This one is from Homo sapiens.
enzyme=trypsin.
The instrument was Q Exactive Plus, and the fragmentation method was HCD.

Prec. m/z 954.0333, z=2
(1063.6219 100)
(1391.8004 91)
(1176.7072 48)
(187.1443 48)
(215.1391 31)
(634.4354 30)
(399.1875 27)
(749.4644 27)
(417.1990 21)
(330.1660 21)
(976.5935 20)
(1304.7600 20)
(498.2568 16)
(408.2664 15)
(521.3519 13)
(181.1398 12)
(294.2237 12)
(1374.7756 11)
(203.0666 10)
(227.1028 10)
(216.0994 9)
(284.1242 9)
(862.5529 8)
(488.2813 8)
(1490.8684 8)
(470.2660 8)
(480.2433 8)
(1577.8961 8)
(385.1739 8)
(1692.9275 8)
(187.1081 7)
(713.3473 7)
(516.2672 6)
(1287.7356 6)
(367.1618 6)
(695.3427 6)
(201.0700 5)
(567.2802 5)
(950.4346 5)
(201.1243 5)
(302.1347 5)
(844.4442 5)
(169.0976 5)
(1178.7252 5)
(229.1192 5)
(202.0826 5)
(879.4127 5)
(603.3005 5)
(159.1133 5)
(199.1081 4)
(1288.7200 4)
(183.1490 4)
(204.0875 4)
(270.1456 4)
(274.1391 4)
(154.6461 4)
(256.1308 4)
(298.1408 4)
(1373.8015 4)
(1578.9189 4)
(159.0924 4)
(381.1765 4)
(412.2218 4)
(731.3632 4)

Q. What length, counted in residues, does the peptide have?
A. 17 residues.

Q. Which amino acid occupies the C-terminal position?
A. Residue: arginine (R).

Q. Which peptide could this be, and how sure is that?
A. TLDSVSQISNIDLLNLR(+6.02)
Probability: 99%
Next best: nothing close

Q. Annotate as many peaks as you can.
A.
159.1133 → internal SV-28
169.0976 → internal SV-18
181.1398 → y1
187.1081 → internal SV
187.1443 → a2
201.1243 → internal IS
202.0826 → internal SN
203.0666 → internal DS
215.1391 → b2
216.0994 → internal SQ
229.1192 → internal LD
256.1308 → internal SVS-18
274.1391 → internal SVS
284.1242 → internal DSV-18
294.2237 → y2
302.1347 → internal DSV
330.1660 → b3
399.1875 → b4-18
408.2664 → y3
417.1990 → b4
498.2568 → b5-18
516.2672 → b5
521.3519 → y4
603.3005 → b6
634.4354 → y5
713.3473 → b7-18
731.3632 → b7
749.4644 → y6
844.4442 → b8
862.5529 → y7
976.5935 → y8
1063.6219 → y9
1176.7072 → y10
1287.7356 → y11-17
1304.7600 → y11
1374.7756 → y12-17
1391.8004 → y12
1490.8684 → y13
1577.8961 → y14
1692.9275 → y15

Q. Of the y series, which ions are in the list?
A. y1, y2, y3, y4, y5, y6, y7, y8, y9, y10, y11, y12, y13, y14 and y15.